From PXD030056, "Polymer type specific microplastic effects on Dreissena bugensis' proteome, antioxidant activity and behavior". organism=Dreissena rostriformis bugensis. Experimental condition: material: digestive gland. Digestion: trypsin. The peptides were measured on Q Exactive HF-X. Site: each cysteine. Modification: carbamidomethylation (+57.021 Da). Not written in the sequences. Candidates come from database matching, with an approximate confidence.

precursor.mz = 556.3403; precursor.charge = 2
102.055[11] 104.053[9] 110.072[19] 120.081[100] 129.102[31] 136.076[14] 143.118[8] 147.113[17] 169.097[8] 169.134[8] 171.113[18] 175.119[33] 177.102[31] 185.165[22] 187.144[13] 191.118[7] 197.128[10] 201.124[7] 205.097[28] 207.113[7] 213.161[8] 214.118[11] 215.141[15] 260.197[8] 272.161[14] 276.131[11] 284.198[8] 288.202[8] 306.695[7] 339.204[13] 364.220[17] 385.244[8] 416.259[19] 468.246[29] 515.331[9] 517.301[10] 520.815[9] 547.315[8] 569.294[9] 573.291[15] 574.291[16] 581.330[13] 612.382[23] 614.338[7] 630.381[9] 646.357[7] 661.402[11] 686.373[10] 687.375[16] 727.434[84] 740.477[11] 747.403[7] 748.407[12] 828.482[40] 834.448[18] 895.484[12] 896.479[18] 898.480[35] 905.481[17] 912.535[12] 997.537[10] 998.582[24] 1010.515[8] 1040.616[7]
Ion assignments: 147.113 -> y1 +K; 260.197 -> y2 +I; 517.301 -> y4 +QE; 630.381 -> y5 +L; 727.434 -> y6 +P; 364.220 -> y6²⁺; 828.482 -> y7 +T; 998.582 -> y9 +GI; 171.113 -> b2 +LG; 284.198 -> b3 +I; 385.244 -> b4 +T; 129.102 -> y1-H2O; 143.118 -> a2; 272.161 -> internal GIT; 339.204 -> internal PLQ; 468.246 -> internal PLQE; 581.330 -> internal PLQEI; 102.055 -> imm. E
Sequence: LGITPLQEIK
Confidence: 99%
PTMs: none
Molecular formula: C51H90N12O15
Monoisotopic mass: 1110.6649 Da
Looks chimeric with: NDFNHELTEFGMDSVKGDKPVVAAR, 5+, precursor 556.07. Ions: 175.119 -> y1; 416.259 -> y4; 515.331 -> y5; 612.382 -> y6; 740.477 -> y7; 1040.616 -> y10